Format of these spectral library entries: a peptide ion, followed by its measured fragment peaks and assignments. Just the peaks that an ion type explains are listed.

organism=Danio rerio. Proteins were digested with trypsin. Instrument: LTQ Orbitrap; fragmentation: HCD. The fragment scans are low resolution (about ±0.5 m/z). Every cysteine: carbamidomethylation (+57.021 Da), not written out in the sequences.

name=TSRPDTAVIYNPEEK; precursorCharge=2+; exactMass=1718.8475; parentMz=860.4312
136.25  187 immonium Y; 170.99  93 b2-H2O; 276.25  257 y2; 327.26  114 b3-H2O; 345.17  141 b3; 414.82  193 b8^2; 502.26  776 y4; 557.19  382 b5; 779.42  202 y6; 828.45  485 b8;
941.49  278 b9; 1104.50  229 b10; 1105.62  105 b10 M+1; 1163.52  179 y10; 1201.57  163 b11-NH3; 1218.57  999 b11; 1219.52  167 b11 M+1; 1375.67  129 y12; 1444.69  86 b13; 1573.65  156 b14
Confidence in the match: confident

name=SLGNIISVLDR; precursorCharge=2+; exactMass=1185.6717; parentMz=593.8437
173.18  743 a2; 175.14  209 y1; 201.17  269 b2; 344.20  77 a4; 355.07  999 b4-NH3; 372.19  156 b4; 403.29  100 y3; 467.20  73 b5-H2O; 468.27  159 b5-NH3; 485.25  162 b5;
502.30  113 y4; 589.28  596 y5; 590.32  157 y5 M+1; 702.40  755 y6; 703.41  354 y6 M+1; 815.55  293 y7; 816.47  90 y7 M+1; 929.63  87 y8; 969.48  125 y9-NH3; 970.59  43 y9-NH3 M+1;
986.50  692 y9; 987.48  290 y9 M+1
Confidence in the match: confident